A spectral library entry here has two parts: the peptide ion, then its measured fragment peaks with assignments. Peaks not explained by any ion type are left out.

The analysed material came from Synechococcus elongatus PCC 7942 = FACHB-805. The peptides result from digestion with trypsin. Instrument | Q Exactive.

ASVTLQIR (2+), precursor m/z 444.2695
101.071, 12 imm Q
131.082, 27 a2
141.066, 7 b2-18
158.092, 12 y1-17
159.076, 20 b2
159.113, 28 int(SV-28)
169.097, 11 int(SV-18)
173.128, 14 int(VT-28)
175.119, 44 y1
183.113, 7 int(VT-18)
187.108, 12 int(SV)
187.144, 14 int(TL-28)
197.128, 6 int(TL-18)
201.123, 16 int(VT)
214.155, 6 int(LQ-28)
215.139, 7 int(TL)
240.134, 12 b3-18
242.150, 41 int(LQ)
271.176, 6 y2-17
288.203, 41 y2
341.181, 4 b4-18
343.198, 7 int(TLQ)
399.236, 6 y3-17
416.261, 24 y3
529.345, 40 y4
630.393, 100 y5
729.461, 21 y6
816.491, 8 y7
Reliability: very high, 99%

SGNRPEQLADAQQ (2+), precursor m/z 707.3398
101.071, 35 imm Q
129.066, 11 y1-18
130.050, 67 y1-17
147.076, 84 y1
159.076, 18 int(AD-28)
185.128, 8 int(LA)
187.071, 23 int(AD)
200.103, 18 int(AQ)
227.102, 3 int(PE)
257.124, 54 y2-18
258.108, 68 y2-17
275.135, 15 y2
300.155, 8 int(LAD)
315.129, 6 int(DAQ)
329.146, 11 y3-17
355.161, 7 int(PEQ)
376.669, 6 b7-17^2+
385.183, 19 b7^2+
387.208, 6 a4
415.204, 28 b4
433.210, 6 b8-17^2+
441.725, 19 b8^2+
444.171, 3 y4-17
477.242, 9 b9^2+
534.757, 10 b10^2+
613.303, 8 a6
641.299, 30 b6
654.307, 7 int(PEQLAD)
741.361, 7 a7
769.358, 40 b7
854.448, 21 a8
882.441, 26 b8
925.484, 20 a9
953.478, 31 b9
1051.473, 5 b10-17
1068.505, 100 b10
1139.542, 30 b11
1239.606, 25 a12
1267.599, 26 b12
Reliability: very high, 99%

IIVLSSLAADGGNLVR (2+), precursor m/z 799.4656
173.128, 6 int(LS-28)
175.119, 26 y1
183.112, 4 int(LS-18)
185.165, 18 int(IV-28)
199.180, 61 a2
201.123, 6 int(LS)
213.160, 19 int(IV)
227.175, 100 b2
274.187, 4 y2
282.181, 5 int(VLS-18)
300.191, 6 int(VLS)
326.243, 31 b3
439.327, 5 b4
508.346, 3 b5-18
595.381, 3 b6-18
615.356, 48 y6
730.383, 16 y7
801.420, 27 y8
872.457, 46 y9
985.542, 15 y10
1072.572, 20 y11
1159.605, 36 y12
1272.687, 18 y13
1371.758, 14 y14
Reliability: very high, 99%

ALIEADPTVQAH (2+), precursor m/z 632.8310
101.071, 7 imm Q
102.055, 7 imm E
110.072, 21 imm H
156.077, 54 y1
157.134, 98 a2
171.113, 8 int(PT-28)
173.092, 7 int(EA-28)
181.097, 16 int(PT-18)
185.128, 100 b2
199.108, 12 int(PT)
199.181, 15 int(LI-28)
200.103, 5 int(QA)
201.087, 9 int(EA)
201.123, 7 int(TV)
215.139, 39 int(IE-28)
227.114, 34 y2
227.175, 7 int(LI)
228.134, 8 int(VQ)
243.134, 57 int(IE)
280.166, 8 int(PTV-18)
296.124, 8 int(DPT-18)
298.103, 5 int(EAD-18)
298.176, 6 int(PTV)
298.212, 18 b3
299.172, 5 int(VQA)
314.135, 3 int(DPT)
314.171, 13 int(IEA)
316.114, 3 int(EAD)
326.674, 9 y6^2+
337.162, 16 y3-18
338.146, 21 y3-17
355.172, 29 y3
426.235, 20 int(PTVQ)
429.198, 10 int(IEAD)
454.240, 15 y4
497.271, 17 int(PTVQA)
555.287, 6 y5
652.341, 66 y6
767.365, 9 y7
838.404, 17 y8
949.431, 7 y9-18
967.446, 16 y9
1080.525, 6 y10
Reliability: very high, 99%

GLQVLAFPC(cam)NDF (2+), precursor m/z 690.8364
101.071, 100 imm Q
120.081, 86 imm F
133.043, 21 imm C(cam)
143.118, 58 a2
166.086, 27 y1
171.113, 56 b2
271.176, 7 a3
281.113, 9 y2
284.197, 11 int(VLA)
299.171, 97 b3
341.218, 19 int(LQV)
370.244, 8 a4
372.133, 27 int(PC(cam)N)
390.108, 38 int(C(cam)ND)
398.239, 24 b4
405.159, 13 int(FPC(cam))
412.256, 9 int(QVLA)
487.160, 79 int(PC(cam)ND)
511.326, 9 b5
555.187, 17 y4
634.228, 16 y5-18
635.211, 19 y5-17
652.239, 64 y5
799.307, 18 y6
Reliability: very high, 99%